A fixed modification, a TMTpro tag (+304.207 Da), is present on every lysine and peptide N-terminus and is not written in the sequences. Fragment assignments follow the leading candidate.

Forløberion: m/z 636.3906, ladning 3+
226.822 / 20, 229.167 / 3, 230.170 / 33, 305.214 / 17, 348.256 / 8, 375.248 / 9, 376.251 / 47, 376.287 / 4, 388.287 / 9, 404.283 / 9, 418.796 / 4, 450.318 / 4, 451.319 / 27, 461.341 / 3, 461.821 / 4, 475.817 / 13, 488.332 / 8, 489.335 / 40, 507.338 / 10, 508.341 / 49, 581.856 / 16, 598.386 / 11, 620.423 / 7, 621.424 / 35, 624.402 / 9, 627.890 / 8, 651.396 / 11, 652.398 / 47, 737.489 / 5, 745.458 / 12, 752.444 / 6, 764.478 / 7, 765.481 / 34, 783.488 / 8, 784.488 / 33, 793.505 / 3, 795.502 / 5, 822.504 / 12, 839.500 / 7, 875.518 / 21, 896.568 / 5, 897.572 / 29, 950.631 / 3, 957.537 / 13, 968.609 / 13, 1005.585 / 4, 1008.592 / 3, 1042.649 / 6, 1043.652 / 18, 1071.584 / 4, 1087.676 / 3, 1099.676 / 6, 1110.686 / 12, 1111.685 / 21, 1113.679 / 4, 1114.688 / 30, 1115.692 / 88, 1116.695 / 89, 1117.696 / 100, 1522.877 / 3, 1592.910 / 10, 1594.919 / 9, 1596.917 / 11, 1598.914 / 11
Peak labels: 451.32 [y1]; 598.39 [y2]; 745.46 [y3]; 957.54 [y5]; 1071.58 [y6]; 752.44 [y7++]; 404.28 [b1]; 418.80 [b2++]; 950.63 [b3]; 475.82 [b3++]; 581.86 [b5++]; 376.29 [a1]; 305.21 [cleaved tag]
Peptide call: VKNPDFFK
Posterior probability: 90%
Not ruled out: none
Precursor error: +0.1 ppm; Cleavages seen: 6 of 7; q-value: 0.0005; Residues whose order the peaks leave open: P4-D5

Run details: Digested with trypsin. The experiment used Orbitrap Fusion Lumos as its mass spectrometer.